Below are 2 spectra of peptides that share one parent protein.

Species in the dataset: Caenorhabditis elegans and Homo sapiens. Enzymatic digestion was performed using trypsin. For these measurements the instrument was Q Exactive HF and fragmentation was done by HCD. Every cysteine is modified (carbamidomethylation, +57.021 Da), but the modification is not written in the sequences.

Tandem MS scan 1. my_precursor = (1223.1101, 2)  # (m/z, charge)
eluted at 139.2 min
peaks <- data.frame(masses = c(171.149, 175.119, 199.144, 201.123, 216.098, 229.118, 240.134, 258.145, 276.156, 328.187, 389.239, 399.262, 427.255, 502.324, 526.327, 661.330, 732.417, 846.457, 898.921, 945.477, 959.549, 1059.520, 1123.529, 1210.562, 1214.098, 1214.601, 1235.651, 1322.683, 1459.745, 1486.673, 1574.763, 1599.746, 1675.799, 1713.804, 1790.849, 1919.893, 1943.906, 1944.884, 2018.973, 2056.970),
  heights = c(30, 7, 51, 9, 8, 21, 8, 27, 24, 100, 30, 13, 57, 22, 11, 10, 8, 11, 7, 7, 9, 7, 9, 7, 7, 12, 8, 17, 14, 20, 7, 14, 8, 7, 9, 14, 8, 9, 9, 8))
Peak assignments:
276.16  y2
389.24  y3
502.32  y4
732.42  y6
846.46  y7
959.55  y8
1235.65  y10
1322.68  y11
1459.75  y12
1574.76  y13
1675.80  y14
1790.85  y15
1919.89  y16
2018.97  y17
1059.52  y18^2+
199.14  b2
328.19  b3
427.26  b4
526.33  b5
1123.53  b10
1210.56  b11
1486.67  b13
1599.75  b14
1713.80  b15
1943.91  b17
2056.97  b18
258.15  y2-H2O
898.92  b16-H2O^2+
171.15  a2
399.26  a4
1214.10  p-H2O^2+
1214.60  p-NH3^2+
201.12  VE-CO internal
216.10  NT internal
229.12  VE internal
Match: VVEVVEDTDHSFELNTELLEK - 0.99

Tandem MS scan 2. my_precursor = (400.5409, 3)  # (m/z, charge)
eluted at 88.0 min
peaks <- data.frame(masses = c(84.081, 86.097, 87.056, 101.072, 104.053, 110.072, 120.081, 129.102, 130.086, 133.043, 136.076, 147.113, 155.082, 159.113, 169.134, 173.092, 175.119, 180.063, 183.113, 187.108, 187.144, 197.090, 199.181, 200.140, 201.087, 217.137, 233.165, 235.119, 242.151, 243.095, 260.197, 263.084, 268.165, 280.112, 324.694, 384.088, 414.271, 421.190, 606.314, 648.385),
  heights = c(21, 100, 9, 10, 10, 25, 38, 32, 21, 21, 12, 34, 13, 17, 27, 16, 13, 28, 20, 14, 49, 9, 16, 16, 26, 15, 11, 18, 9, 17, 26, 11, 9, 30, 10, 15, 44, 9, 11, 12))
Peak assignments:
147.11  y1
260.20  y2
159.11  y3^2+
414.27  y4
648.39  y6
324.69  y6^2+
421.19  b3
129.10  y1-H2O
130.09  y1-NH3
133.04  a1
280.11  a2
155.08  PG internal
235.12  PH internal
268.17  PGL internal
84.08  imm K-NH3
86.10  imm L/I
104.05  imm M
110.07  imm H
120.08  imm F
Match: CFLMPHPGLK - 0.99

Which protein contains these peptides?
GB1/RHD3-type G domain-containing protein (atln-1, Q9BMU4, Caenorhabditis elegans).

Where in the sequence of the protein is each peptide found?
VVEVVEDTDHSFELNTELLEK (35-55), CFLMPHPGLK (277-286).

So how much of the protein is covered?
31 of 573 amino acid residues (5%).